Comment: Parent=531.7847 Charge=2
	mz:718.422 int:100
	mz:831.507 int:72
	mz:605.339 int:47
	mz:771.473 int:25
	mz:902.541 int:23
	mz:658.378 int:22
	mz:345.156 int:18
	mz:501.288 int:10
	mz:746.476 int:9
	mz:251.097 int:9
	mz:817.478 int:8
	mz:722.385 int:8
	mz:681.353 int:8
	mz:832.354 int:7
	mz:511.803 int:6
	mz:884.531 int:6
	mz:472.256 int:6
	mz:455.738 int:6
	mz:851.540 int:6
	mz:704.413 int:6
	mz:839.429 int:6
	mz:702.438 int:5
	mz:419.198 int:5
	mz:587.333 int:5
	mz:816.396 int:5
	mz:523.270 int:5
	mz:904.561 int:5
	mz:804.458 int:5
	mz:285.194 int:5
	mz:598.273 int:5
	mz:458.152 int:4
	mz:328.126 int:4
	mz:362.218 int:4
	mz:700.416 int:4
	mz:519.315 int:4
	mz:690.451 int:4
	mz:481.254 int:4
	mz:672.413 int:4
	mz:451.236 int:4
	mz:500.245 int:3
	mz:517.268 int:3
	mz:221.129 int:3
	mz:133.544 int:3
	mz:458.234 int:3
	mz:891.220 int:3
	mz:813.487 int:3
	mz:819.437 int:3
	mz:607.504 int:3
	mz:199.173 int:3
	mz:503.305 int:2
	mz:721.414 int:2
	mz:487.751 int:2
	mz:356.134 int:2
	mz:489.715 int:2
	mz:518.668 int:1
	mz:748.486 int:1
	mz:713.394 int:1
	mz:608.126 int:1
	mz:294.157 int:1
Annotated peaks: 605.339 y5 | 718.422 y6 +L | 831.507 y7 +I | 902.541 y8 +A | 345.156 b3 +C[+57.0215]AI | 458.234 b4 +L | 587.333 y5-H2O | 700.416 y6-H2O | 813.487 y7-H2O | 884.531 y8-H2O | 523.270 precursor-NH3^2+
Putative IDs:
1. C[+57.0215]AILSPVFR (confidence 95%)
PTMs: carbamidomethylation on C1 | Elemental formula: C48H79N13O12S | Monoisotopic mass: 1061.5692 Da | Mass error: -13.5 ppm | Backbone bonds with an ion: 4 of 8 | Neutral mass: 1061.555 Da | Cleavage: one end was not made by the enzyme

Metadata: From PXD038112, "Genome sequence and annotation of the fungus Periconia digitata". The sample originates from Periconia digitata. The sample: strain: Y3 (CNCM I-4278); material: mycelium. The digest was prepared with trypsin. Acquisition instrument: timsTOF Pro.